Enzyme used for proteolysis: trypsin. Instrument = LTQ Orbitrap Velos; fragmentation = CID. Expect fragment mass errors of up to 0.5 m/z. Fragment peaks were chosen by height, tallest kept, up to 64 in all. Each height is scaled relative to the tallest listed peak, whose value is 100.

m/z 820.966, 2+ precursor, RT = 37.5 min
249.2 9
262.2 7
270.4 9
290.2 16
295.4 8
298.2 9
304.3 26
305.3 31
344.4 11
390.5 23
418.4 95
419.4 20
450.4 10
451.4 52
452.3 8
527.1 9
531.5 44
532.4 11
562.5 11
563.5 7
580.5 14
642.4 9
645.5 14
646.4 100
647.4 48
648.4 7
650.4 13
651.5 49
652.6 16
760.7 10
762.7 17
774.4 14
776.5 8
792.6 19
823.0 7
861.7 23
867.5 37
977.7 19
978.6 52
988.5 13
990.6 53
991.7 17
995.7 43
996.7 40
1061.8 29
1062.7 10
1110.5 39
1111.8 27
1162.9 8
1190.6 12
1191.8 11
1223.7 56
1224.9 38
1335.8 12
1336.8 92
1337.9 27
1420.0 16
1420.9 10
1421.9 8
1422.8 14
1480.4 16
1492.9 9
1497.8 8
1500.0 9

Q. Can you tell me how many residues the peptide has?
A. 9 amino acid residues.

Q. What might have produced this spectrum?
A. [iTRAQ8plex]-ILDQSEAEK[iTRAQ8plex]
Estimated confidence: confident

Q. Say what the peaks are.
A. {"451.4": "y1", "580.5": "y2", "651.5": "y3", "867.5": "y5", "995.7": "y6", "1110.5": "y7", "1223.7": "y8", "418.4": "b1", "531.5": "b2", "646.4": "b3", "774.4": "b4", "861.7": "b5", "990.6": "b6", "1061.8": "b7", "1190.6": "b8", "562.5": "y2-H2O", "977.7": "y6-H2O", "390.5": "a1", "1162.9": "a8", "419.4": "b1 13C", "452.3": "y1 13C", "532.4": "b2 13C", "647.4": "b3 13C", "652.6": "y3 13C", "991.7": "b6 13C", "1062.7": "b7 13C", "1191.8": "b8 13C", "1224.9": "y8 13C"}

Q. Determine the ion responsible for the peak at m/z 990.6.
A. You are looking at b6 at m/z 990.6, which corresponds to the first 6 residues (ILDQSE), charge 1+.

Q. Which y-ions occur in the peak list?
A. y1, y2, y3, y5, y6, y7 and y8.

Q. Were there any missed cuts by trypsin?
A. It has none.

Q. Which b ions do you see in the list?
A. b1, b2, b3, b4, b5, b6, b7 and b8.